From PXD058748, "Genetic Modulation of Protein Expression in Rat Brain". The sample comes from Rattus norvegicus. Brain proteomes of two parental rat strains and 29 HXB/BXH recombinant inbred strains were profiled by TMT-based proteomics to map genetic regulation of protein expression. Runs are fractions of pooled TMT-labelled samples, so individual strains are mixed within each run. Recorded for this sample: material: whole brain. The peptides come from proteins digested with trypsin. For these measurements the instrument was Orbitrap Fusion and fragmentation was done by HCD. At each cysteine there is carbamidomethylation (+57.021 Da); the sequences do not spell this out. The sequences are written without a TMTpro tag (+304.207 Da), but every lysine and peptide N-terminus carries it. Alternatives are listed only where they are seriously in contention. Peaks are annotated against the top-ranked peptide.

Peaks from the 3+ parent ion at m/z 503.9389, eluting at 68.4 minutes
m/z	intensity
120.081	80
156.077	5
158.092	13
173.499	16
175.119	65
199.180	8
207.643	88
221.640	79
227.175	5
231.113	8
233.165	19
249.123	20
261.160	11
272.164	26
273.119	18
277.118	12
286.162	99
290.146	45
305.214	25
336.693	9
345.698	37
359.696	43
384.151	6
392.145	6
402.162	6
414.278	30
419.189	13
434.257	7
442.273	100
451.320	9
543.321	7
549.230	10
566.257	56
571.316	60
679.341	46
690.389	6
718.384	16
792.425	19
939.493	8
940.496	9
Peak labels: 175.119: y1 +R | 290.146: y2 +D | 419.189: y3 +E | 566.257: y4 +F | 679.341: y5 +I | 792.425: y6 +L | 939.493: y7 +F | 442.273: b1 +H | 221.640: b1 2+ | 571.316: b2 +E | 286.162: b2 2+ | 718.384: b3 +F | 359.696: b3 2+ | 158.092: y1-NH3 | 273.119: y2-NH3 | 402.162: y3-NH3 | 549.230: y4-NH3 | 414.278: a1 | 543.321: a2 | 690.389: a3 | 199.180: internal-LI-CO | 227.175: internal-LI | 233.165: internal-FL-CO | 249.123: internal-EF-CO | 261.160: internal-FL | 277.118: internal-EF | 392.145: internal-FED | 120.081: immonium F | 305.214: whole tag | 940.496: y7 isotope
Assignment: HEFLIFEDR
ID confidence: secure
Molecular formula: C64[13C]7H105N15[15N]2O19; Calculated mass: 1508.7948 Da; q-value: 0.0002; Source protein: Uridine 5'-monophosphate synthase (Umps, A0ABK0M2N2); Position in protein: 305-313; Species: Rattus norvegicus; Measured neutral mass: 1508.795 Da; Order not fixed by the main ion series: none